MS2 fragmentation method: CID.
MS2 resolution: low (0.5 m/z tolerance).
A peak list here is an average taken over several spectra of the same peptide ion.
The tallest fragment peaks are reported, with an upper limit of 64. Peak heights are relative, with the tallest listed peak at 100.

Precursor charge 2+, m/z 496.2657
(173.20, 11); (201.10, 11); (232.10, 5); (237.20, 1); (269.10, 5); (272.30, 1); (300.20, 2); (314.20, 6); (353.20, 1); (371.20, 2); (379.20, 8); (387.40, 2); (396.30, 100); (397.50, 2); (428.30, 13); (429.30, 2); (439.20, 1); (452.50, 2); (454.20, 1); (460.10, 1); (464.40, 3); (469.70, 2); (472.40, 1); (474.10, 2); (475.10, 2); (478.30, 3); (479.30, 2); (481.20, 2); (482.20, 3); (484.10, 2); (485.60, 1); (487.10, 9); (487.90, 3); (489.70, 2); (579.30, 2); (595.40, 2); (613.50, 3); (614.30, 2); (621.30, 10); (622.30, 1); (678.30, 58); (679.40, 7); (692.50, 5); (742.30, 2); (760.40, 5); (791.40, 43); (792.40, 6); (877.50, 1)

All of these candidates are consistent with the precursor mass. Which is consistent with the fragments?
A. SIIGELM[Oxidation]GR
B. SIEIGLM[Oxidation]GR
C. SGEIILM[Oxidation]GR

Answer: A

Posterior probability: 99%
Peak annotations: 173.20 a2, 201.10 b2, 232.10 y2, 314.20 b3, 379.20 y3, 396.30 y7^2, 482.20 b5-18, 487.10 parent-18^2, 595.40 b6-18, 613.50 b6, 621.30 y5, 622.30 y5+i, 678.30 y6, 679.40 y6+i, 742.30 b7-18, 760.40 b7, 791.40 y7, 792.40 y7+i